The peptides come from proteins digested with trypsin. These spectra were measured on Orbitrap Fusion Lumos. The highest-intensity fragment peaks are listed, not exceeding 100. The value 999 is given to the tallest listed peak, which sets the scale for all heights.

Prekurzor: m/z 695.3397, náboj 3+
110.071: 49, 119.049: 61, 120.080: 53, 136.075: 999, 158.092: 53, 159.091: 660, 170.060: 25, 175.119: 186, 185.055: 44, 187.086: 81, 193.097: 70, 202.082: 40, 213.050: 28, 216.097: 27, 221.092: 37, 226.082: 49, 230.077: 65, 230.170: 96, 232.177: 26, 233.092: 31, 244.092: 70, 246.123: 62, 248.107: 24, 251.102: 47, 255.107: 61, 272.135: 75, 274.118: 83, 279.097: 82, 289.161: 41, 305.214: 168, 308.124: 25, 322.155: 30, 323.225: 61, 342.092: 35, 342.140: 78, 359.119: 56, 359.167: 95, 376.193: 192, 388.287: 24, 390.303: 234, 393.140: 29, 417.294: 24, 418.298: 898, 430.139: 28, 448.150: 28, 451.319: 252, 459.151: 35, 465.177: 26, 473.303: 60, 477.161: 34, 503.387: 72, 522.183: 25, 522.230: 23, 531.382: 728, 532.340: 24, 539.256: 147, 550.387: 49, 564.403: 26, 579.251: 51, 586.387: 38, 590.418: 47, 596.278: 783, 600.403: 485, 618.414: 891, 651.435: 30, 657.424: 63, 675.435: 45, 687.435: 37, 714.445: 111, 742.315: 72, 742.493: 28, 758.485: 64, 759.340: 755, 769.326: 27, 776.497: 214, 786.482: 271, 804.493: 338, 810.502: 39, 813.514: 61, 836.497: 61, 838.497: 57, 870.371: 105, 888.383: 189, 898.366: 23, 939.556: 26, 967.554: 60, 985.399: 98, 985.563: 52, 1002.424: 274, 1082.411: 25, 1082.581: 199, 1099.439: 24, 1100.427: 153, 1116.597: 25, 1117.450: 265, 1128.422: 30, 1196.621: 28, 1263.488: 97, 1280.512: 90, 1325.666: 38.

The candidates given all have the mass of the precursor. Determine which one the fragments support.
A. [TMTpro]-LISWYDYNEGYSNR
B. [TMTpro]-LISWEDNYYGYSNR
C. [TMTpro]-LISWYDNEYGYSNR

(C)

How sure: 0.99
Fragment matches: [(175.119, "y1"), (289.161, "y2"), (376.193, "y3"), (539.256, "y4"), (596.278, "y5"), (759.340, "y6"), (888.383, "y7"), (1002.424, "y8"), (1117.450, "y9"), (1280.512, "y10"), (418.298, "b1"), (531.382, "b2"), (618.414, "b3"), (804.493, "b4"), (967.554, "b5"), (1082.581, "b6"), (1196.621, "b7"), (1325.666, "b8"), (158.092, "y1-17"), (272.135, "y2-17"), (359.167, "y3-17"), (522.230, "y4-17"), (579.251, "y5-17"), (742.315, "y6-17"), (870.371, "y7-18"), (985.399, "y8-17"), (1099.439, "y9-18"), (1100.427, "y9-17"), (1263.488, "y10-17"), (600.403, "b3-18"), (786.482, "b4-18"), (390.303, "a1"), (503.387, "a2"), (590.418, "a3"), (776.497, "a4"), (939.556, "a5"), (193.097, "int YG-28"), (202.082, "int SN"), (216.097, "int NE-28"), (221.092, "int YG"), (226.082, "int NE-18"), (230.077, "int DN"), (233.092, "int YS-18"), (244.092, "int NE"), (246.123, "int SW-28"), (251.102, "int YS"), (274.118, "int SW"), (279.097, "int YD"), (308.124, "int GYS"), (359.119, "int DNE"), (393.140, "int YDN"), (465.177, "int WYD"), (522.183, "int YDNE"), (136.075, "imm. Y"), (159.091, "imm. W"), (305.214, "whole tag")]